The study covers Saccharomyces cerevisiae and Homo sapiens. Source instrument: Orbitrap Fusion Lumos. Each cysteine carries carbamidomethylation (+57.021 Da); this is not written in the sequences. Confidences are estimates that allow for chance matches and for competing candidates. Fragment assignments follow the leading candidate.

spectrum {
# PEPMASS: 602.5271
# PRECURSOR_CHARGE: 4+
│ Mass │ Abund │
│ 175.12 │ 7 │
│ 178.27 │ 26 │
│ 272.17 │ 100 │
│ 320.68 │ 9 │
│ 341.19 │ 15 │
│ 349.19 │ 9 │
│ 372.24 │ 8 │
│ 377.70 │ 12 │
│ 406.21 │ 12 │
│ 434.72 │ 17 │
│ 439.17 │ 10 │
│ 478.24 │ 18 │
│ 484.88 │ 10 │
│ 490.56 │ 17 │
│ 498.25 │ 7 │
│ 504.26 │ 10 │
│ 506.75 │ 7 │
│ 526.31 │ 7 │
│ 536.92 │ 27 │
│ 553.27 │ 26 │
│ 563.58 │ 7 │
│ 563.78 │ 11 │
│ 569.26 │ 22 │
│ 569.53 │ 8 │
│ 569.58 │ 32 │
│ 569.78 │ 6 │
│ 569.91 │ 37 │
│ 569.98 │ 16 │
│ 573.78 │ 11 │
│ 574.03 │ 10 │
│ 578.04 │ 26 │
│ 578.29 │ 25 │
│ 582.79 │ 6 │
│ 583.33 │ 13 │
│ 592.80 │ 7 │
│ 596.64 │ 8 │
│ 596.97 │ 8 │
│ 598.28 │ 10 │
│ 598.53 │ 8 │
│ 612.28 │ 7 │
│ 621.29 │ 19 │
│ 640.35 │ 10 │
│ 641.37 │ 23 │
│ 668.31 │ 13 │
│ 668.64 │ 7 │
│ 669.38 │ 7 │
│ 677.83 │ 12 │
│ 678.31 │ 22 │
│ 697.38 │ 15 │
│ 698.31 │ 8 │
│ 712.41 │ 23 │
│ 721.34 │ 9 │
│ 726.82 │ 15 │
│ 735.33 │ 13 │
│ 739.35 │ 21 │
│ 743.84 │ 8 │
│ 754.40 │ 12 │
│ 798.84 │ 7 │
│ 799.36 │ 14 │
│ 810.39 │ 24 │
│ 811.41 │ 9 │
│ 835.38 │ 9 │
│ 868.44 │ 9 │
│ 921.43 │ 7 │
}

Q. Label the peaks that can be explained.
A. [(175.12, "y1"), (272.17, "y2"), (439.17, "y3"), (668.31, "y5"), (739.35, "y6"), (810.39, "y7"), (698.31, "y12++"), (726.82, "y13++"), (484.88, "y13+++"), (798.84, "y15++"), (372.24, "b3"), (526.31, "b5"), (583.33, "b6"), (640.35, "b7"), (320.68, "b7++"), (697.38, "b8"), (349.19, "b8++"), (754.40, "b9"), (377.70, "b9++"), (406.21, "b10++"), (868.44, "b11"), (434.72, "b11++"), (478.24, "b12++"), (506.75, "b13++"), (563.78, "b14++"), (621.29, "b15++"), (678.31, "b16++"), (735.33, "b17++"), (490.56, "b17+++"), (799.36, "b18++"), (341.19, "y3-H3PO4"), (641.37, "y6-H3PO4"), (721.34, "y6-H2O"), (712.41, "y7-H3PO4"), (921.43, "y8-NH3"), (677.83, "y13-H3PO4++"), (835.38, "y18-H3PO4++"), (612.28, "b15-H2O++"), (669.38, "a8"), (578.04, "prec-H3PO4++++"), (598.28, "prec-NH3++++"), (578.29, "prec-H3PO4++++ isotope"), (598.53, "prec-NH3++++ isotope")]

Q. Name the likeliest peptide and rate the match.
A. {"RKSPGGGGGGGSGNDNNQAATKS(ph)PR": 0.99}

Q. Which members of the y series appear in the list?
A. y1, y2, y3, y5, y6, y7, y12, y13 and y15.

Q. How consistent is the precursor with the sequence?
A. The theoretical m/z is 602.5269, which gives an error of +0.3 ppm.